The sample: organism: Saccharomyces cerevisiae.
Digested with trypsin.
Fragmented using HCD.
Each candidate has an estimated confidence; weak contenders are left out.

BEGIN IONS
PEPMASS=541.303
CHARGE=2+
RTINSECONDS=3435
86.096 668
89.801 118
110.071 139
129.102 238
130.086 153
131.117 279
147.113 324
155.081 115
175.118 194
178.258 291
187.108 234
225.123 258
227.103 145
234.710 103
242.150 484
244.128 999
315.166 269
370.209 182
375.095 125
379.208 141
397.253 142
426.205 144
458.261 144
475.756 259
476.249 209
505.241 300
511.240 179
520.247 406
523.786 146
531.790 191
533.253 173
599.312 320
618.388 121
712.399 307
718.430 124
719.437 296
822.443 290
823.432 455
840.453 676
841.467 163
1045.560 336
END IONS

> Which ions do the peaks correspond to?
- y1 +K, 147.11
- y3 +HL, 397.25
- y5 +SD, 599.31
- y6 +I, 712.40
- y7 +Q, 840.45
- b2 +LQ, 242.15
- b3 +Q, 370.21
- y1-H2O, 129.10
- y1-NH3, 130.09
- y7-H2O, 822.44
- y7-NH3, 823.43
- y8-H2O++, 475.76
- y8-NH3++, 476.25
- b2-NH3, 225.12
- imm(L/I), 86.10
- imm(H), 110.07

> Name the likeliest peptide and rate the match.
- LQQISDHLK, 99%

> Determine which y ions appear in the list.
y1, y3, y5, y6 and y7.